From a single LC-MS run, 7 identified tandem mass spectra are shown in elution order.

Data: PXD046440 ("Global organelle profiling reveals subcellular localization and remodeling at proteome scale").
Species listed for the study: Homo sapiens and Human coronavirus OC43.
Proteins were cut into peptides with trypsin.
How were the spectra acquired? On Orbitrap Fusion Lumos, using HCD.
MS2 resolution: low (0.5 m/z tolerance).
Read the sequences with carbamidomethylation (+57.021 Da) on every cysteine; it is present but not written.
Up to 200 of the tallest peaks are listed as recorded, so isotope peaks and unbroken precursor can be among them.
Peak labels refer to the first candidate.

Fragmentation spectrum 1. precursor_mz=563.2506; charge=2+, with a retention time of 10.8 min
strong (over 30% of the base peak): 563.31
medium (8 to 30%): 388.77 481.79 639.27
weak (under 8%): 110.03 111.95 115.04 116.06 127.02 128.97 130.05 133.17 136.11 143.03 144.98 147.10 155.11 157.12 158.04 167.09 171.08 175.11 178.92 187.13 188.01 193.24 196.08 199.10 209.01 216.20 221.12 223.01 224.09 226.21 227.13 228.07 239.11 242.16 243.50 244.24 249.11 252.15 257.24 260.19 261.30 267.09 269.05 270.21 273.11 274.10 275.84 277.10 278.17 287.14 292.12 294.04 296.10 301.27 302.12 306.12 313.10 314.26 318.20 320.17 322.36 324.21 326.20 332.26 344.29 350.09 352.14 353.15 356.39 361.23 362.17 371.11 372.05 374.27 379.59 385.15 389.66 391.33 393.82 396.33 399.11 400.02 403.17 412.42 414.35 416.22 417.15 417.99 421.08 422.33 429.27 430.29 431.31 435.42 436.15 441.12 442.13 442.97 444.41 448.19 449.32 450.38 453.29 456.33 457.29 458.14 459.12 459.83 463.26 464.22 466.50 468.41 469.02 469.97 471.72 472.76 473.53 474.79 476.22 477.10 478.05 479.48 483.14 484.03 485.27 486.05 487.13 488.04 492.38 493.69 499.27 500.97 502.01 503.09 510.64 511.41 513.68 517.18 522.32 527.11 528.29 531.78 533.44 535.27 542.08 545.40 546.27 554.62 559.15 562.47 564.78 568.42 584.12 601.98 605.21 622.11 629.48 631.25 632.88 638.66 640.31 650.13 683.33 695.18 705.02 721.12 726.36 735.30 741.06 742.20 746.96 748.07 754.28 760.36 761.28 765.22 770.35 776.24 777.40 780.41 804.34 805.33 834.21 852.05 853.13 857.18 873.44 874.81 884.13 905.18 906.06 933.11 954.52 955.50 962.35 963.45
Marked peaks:
Imm-H 110.03
y1 175.11
b2 221.12
y2 274.10
b3 350.09
y3 361.23
y3 isotope 362.17
y6 2+ 388.77
y7-H2O 2+ 444.41
y7 2+ 453.29
y4 476.22
y4 isotope 477.10
y8 2+ 481.79
b4 487.13
b4 isotope 488.04
parent-H2O 2+ 554.62
y5 639.27
y5 isotope 640.31
b6 765.22
y6 776.24
y6 isotope 777.40
y8 962.35
y8 isotope 963.45
Peptide: YGEHYDSVR [99%]

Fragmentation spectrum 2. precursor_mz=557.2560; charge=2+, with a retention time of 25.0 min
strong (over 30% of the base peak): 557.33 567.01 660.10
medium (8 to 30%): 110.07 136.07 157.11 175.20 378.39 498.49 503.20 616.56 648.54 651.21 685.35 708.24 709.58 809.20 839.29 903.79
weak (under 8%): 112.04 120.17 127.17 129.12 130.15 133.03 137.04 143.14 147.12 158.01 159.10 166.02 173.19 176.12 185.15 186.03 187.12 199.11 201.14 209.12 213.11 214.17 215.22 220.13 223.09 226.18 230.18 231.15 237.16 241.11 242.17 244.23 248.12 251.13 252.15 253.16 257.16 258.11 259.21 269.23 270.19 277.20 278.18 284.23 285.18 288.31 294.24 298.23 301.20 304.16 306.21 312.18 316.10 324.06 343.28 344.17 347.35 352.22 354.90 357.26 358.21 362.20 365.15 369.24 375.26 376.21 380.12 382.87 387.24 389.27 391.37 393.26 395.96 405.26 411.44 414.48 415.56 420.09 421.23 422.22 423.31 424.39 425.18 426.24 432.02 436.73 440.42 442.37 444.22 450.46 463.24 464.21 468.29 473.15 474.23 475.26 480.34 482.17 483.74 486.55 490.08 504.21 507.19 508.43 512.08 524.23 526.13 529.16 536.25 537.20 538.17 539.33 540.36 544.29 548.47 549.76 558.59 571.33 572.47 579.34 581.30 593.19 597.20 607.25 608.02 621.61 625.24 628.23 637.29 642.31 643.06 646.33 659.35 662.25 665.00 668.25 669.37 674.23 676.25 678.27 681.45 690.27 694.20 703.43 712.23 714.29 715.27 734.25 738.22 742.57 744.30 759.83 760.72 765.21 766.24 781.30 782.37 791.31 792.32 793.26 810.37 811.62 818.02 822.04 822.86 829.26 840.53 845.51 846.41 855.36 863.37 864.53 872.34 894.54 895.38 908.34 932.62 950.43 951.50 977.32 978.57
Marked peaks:
a2 223.09
b3-H2O 393.26
b4-H2O 480.34
y4 503.20
y4 isotope 504.21
y5 616.56
y6-H2O 685.35
y6 703.43
b6 708.24
y7-H2O 845.51
y7-NH3 846.41
y7 863.37
y7 isotope 864.53
Peptide: YSCSLPCVK [99%]

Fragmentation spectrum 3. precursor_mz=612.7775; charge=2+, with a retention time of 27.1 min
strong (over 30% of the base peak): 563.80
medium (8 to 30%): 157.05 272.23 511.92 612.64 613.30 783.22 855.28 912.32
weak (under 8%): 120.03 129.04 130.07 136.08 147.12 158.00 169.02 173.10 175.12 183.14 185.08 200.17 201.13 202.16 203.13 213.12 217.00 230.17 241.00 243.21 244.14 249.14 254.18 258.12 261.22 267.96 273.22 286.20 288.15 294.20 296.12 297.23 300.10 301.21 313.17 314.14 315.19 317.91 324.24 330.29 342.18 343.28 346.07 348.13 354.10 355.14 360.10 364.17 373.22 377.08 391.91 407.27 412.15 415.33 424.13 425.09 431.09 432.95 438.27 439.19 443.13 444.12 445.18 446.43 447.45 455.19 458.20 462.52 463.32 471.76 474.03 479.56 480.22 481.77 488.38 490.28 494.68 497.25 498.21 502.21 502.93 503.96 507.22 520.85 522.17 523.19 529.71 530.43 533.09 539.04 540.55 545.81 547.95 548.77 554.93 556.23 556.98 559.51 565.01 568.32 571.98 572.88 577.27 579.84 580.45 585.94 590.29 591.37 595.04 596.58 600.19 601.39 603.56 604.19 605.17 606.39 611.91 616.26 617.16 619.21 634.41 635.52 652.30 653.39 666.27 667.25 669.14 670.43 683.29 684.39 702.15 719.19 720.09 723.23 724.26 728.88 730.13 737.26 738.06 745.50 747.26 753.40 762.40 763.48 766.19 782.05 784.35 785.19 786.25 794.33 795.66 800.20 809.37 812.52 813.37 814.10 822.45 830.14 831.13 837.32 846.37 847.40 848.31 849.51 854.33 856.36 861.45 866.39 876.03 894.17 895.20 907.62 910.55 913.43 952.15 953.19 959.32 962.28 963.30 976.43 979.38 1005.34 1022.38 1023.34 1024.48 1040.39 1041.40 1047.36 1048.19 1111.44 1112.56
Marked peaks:
Imm-F 120.03
y1-H2O 157.05
b2-H2O 185.08
b3-H2O 300.10
y9 2+ 511.92
y5 652.30
y5 isotope 653.39
y6 723.23
y6 isotope 724.26
y7 794.33
Peptide: DSDLAAESNFR [90%]

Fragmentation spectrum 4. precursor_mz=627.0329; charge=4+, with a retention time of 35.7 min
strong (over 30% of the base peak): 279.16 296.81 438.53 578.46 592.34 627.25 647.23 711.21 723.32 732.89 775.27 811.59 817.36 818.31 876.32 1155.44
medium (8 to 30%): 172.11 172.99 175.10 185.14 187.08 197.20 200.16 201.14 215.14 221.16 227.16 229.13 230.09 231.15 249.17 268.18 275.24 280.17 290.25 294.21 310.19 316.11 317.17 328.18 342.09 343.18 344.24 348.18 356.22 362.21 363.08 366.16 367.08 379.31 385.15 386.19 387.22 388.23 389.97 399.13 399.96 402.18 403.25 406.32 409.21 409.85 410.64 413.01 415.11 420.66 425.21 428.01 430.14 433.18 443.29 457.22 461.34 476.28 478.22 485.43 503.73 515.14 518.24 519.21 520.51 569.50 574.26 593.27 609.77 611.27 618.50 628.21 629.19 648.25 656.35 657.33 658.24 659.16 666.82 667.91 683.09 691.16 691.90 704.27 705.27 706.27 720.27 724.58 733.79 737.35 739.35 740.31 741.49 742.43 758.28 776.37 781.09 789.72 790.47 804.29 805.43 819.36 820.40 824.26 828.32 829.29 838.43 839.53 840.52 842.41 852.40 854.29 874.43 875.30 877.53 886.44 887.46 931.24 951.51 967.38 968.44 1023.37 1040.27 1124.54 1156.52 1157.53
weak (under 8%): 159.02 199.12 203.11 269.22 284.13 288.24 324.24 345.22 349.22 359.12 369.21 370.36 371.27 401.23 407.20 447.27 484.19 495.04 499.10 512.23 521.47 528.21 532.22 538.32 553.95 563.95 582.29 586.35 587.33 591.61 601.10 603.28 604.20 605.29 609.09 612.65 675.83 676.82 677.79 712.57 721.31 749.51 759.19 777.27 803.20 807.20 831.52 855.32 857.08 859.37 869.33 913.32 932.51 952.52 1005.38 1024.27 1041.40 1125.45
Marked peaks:
y1 175.10
b2 294.21
b5 2+ 296.81
y3 403.25
b4 478.22
y4 518.24
y4 isotope 519.21
b5-H2O 574.26
b10 2+ 578.46
b5 592.34
b5 isotope 593.27
y5 647.23
y5 isotope 648.25
y11 2+ 675.83
b6-H2O 705.27
b6 723.32
y6-NH3 758.28
y6-NH3 isotope 759.19
y6 775.27
y6 isotope 776.37
b7 854.29
b7 isotope 855.32
y7-NH3 859.37
y7 876.32
y8 1023.37
y8 isotope 1024.27
y9 1124.54
y9 isotope 1125.45
b10 1155.44
b10 isotope 1156.52
Peptide: RHLANMMGEDPETFTQEDIDR [99%]

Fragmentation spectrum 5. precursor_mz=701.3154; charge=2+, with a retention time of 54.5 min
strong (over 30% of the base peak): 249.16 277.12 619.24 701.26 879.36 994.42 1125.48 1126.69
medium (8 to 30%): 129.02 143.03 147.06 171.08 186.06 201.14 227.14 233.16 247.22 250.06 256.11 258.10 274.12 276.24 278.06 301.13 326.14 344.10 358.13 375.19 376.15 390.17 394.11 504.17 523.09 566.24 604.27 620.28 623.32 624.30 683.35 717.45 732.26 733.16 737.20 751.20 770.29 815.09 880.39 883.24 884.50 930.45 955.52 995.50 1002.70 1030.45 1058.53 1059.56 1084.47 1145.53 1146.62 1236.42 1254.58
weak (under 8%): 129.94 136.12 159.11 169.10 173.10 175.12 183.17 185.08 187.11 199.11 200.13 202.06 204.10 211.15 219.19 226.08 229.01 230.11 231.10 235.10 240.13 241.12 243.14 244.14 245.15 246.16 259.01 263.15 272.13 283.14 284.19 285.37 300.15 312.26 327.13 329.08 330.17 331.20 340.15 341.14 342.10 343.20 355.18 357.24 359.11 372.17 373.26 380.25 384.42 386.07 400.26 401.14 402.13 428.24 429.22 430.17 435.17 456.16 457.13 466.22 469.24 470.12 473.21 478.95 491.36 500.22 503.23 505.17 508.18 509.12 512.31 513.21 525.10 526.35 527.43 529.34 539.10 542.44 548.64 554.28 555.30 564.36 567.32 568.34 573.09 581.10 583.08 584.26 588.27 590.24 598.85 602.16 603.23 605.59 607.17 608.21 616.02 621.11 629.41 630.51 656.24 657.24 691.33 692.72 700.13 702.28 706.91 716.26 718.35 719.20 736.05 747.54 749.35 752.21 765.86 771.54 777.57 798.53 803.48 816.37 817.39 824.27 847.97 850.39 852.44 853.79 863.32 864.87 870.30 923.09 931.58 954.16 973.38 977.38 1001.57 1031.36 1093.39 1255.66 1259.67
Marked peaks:
y1-H2O 129.02
y1 147.06
a2 249.16
y2-H2O 258.10
y2 276.24
b2 277.12
y3-NH3 358.13
y3 375.19
b3-H2O 390.17
y4 504.17
b4 523.09
y5 619.24
y5 isotope 620.28
y6 732.26
y6 isotope 733.16
y7 879.36
y7 isotope 880.39
y8-NH3 977.38
y8 994.42
y8 isotope 995.50
y9 1125.48
y10 1254.58
y10 isotope 1255.66
Peptide: FEMDFIDEVEK [99%]

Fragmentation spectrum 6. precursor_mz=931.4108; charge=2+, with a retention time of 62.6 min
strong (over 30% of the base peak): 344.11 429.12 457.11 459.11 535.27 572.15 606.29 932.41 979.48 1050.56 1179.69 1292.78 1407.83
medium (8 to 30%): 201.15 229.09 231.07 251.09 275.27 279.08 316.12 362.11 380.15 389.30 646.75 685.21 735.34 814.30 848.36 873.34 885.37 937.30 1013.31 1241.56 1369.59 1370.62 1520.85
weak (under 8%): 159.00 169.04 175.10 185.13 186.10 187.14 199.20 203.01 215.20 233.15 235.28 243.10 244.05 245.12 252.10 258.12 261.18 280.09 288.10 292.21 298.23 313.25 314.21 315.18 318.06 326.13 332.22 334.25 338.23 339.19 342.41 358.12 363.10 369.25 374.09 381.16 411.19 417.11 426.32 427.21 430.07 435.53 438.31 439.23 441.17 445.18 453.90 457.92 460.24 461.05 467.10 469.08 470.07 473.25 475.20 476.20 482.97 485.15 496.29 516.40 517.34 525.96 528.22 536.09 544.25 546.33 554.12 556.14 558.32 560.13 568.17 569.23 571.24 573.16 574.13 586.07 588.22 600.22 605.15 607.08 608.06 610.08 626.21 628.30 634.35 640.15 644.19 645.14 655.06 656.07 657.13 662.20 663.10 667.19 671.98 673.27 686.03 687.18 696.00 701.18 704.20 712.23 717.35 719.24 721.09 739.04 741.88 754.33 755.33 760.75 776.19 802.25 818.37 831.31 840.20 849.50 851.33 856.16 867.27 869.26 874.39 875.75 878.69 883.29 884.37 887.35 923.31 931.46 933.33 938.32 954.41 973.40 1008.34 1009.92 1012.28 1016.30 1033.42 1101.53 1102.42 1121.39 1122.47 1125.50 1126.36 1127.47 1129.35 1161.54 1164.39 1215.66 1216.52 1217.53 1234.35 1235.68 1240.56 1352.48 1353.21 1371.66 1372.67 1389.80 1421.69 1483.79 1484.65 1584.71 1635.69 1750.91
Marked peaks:
Imm-W 159.00
y1 175.10
a2 251.09
b2-H2O 261.18
b2 279.08
y2 338.23
b3-H2O 362.11
b3-H2O isotope 363.10
b3 380.15
y3 467.10
b4-H2O 475.20
y4 568.17
y10 2+ 685.21
b6-H2O 719.24
y5 754.33
y6 883.29
b8 979.48
y8 1125.50
y9 1240.56
y10 1369.59
Peptide: DYTIEDLEEWTEYR [90%]

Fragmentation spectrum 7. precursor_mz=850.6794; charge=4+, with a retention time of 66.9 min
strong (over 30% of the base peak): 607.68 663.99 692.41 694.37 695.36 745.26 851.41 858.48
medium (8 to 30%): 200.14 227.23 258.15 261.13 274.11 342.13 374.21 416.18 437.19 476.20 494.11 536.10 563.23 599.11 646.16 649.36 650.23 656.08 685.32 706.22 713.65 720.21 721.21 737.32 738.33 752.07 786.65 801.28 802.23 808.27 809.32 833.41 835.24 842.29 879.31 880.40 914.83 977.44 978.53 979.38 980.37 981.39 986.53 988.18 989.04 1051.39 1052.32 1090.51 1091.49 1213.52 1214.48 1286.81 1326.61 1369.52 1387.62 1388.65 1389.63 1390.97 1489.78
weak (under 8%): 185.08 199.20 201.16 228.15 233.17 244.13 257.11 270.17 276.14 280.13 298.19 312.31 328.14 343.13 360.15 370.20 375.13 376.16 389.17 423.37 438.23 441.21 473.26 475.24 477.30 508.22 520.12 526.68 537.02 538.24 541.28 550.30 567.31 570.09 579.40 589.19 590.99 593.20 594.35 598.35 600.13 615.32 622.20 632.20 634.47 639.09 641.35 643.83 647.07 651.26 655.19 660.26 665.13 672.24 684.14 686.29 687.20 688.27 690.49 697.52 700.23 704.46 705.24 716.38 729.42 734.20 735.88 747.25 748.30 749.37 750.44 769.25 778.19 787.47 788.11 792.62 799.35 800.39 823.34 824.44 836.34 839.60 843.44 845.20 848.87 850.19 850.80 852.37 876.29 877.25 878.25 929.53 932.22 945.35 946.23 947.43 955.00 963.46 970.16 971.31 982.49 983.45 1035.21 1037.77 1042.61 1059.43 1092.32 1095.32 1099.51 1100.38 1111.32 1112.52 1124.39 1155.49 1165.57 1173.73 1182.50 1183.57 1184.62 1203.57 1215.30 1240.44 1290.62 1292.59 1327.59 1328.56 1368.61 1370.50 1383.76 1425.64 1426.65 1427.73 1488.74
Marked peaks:
a2 200.14
y6 2+ 374.21
b10 2+ 607.68
y5 660.26
b11 2+ 663.99
y18 3+ 692.41
y12 2+ 694.37
b12 2+ 713.65
y13 2+ 745.26
y6 747.25
y14 2+ 801.28
y7 876.29
y7 isotope 877.25
y16 2+ 914.83
y8 977.44
y8 isotope 978.53
y17 2+ 988.18
y9 1090.51
y9 isotope 1091.49
y10 1203.57
b10 1213.52
b10 isotope 1214.48
y11 1290.62
b11 1326.61
b11 isotope 1327.59
y12 1387.62
b12 1425.64
b12 isotope 1426.65
y13 1488.74
Peptide: NLQEHFSNQDLVFLLLTPSIITESCSTHR [99%]